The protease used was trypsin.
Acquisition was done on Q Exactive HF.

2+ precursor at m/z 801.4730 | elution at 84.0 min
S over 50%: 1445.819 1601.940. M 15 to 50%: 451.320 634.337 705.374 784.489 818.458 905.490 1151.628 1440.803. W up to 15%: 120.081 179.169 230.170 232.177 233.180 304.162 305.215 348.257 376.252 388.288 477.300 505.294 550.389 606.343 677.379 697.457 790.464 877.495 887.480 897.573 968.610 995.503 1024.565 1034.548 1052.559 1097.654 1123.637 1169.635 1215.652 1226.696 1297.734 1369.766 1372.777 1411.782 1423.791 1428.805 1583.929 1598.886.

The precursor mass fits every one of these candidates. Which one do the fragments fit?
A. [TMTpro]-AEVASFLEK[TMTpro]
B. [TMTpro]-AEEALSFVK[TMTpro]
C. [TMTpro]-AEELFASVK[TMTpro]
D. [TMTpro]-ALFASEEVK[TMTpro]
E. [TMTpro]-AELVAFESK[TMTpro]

B. Matched b and y ions: 6 for A, 16 for B, 10 for C, 6 for D and 6 for E.

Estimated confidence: very high
Marked peaks: precursor (1601.940) | b5 (818.458) | y1 (451.320) | b4 (705.374) | y4 (784.489) | b6 (905.490) | b3 (634.337) | b8 (1151.628) | b7-H2O (1034.548) | y3 (697.457) | y2 (550.389) | b1 (376.252) | b7 (1052.559) | y5 (897.573) | y6 (968.610) | b2 (505.294) | b6-H2O (887.480) | intact tag (305.215) | y8 (1226.696) | y7 (1097.654) | a7 (1024.565) | a1 (348.257) | a3 (606.343) | a5 (790.464) | a4 (677.379) | a6 (877.495) | immonium F (120.081) | a8 (1123.637) | a2 (477.300)